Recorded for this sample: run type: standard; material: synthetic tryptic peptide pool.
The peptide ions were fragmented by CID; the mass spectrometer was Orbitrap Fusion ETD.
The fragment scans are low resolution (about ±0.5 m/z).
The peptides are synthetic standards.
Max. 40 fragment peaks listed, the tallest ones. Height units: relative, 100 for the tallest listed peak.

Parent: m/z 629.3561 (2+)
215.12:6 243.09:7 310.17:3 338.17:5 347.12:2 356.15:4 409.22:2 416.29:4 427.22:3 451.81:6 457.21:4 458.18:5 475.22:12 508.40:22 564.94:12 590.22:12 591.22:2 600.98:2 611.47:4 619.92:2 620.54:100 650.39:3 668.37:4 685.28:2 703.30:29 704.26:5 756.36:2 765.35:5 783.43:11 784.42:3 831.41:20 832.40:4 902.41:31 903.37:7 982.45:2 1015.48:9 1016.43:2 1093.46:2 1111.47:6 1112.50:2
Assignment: ELIAKLDQAEK
Match confidence: 99%
Modifications: none | Elemental formula: C55H96N14O19 | Calculated mass: 1256.6976 Da | Mass error: +0.0 ppm | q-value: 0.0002 | Neutral mass: 1256.698 Da | Stretches of unproven order: none
Peak assignments:
m/z 620.54: prec-H2O++
m/z 902.41: y(8)+
m/z 703.30: y(6)+
m/z 508.40: y(9)++
m/z 831.41: y(7)+
m/z 590.22: y(5)+
m/z 564.94: y(10)++
m/z 475.22: y(4)+
m/z 783.43: b(7)+
m/z 1015.48: y(9)+
m/z 243.09: b(2)+
m/z 903.37: y(8)+ 13C
m/z 215.12: a(2)+
m/z 451.81: y(8)++
m/z 1111.47: b(10)+
m/z 338.17: b(3)-H2O+
m/z 765.35: b(7)-H2O+
m/z 458.18: y(4)-NH3+
m/z 704.26: y(6)+ 13C
m/z 356.15: b(3)+
m/z 832.40: y(7)+ 13C
m/z 668.37: b(6)+
m/z 457.21: y(4)-H2O+
m/z 416.29: y(7)++
m/z 650.39: b(6)-H2O+
m/z 427.22: b(4)+
m/z 784.42: b(7)+ 13C
m/z 347.12: y(3)+
m/z 1016.43: y(9)+ 13C
m/z 1093.46: b(10)-H2O+
m/z 591.22: y(5)+ 13C
m/z 685.28: y(6)-H2O+
m/z 409.22: b(4)-H2O+
m/z 982.45: b(9)+
m/z 1112.50: b(10)+ 13C